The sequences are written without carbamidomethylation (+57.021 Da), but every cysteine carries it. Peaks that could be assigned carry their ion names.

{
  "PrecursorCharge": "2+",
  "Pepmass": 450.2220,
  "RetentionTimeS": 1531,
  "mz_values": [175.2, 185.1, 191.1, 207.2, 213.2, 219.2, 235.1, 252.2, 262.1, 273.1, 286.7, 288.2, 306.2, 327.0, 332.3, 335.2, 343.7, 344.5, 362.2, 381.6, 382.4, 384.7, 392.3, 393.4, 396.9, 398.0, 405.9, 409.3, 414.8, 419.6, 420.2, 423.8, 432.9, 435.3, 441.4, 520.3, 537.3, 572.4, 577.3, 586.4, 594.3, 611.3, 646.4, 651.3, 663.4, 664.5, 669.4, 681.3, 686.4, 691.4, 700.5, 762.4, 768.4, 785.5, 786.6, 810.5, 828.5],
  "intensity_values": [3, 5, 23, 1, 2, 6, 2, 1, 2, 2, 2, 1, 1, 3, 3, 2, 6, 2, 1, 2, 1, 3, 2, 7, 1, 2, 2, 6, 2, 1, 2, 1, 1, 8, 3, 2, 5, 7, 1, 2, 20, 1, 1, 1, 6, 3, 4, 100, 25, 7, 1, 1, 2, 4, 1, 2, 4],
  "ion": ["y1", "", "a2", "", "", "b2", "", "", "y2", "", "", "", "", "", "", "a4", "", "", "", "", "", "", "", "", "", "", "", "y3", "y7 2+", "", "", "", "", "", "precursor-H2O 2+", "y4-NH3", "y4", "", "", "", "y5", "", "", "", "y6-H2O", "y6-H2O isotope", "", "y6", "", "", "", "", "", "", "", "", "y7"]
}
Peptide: AFSGQFSR
Reliability: confident, 99%
PTMs: none
Error: -0.3 ppm
Explained intensity: 59%
Backbone bonds with an ion: 7 of 7
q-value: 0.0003
Neutral mass: 898.429 Da
Residues whose order the peaks leave open: none

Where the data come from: Recorded for this sample: run type: fraction series; organism: Candidatus Nanohaloarchaeum antarcticus with Halorubrum lacusprofundi (enrichment co-culture); material: cells (whole cell protein extract); extract: SDS-PAGE gel slice, in-gel trypsin digest; fraction: gel slice 52-95 kDa. The proteins underwent trypsin digestion. These spectra were measured on Orbitrap Fusion Lumos. Fragment tolerance: 0.5 m/z.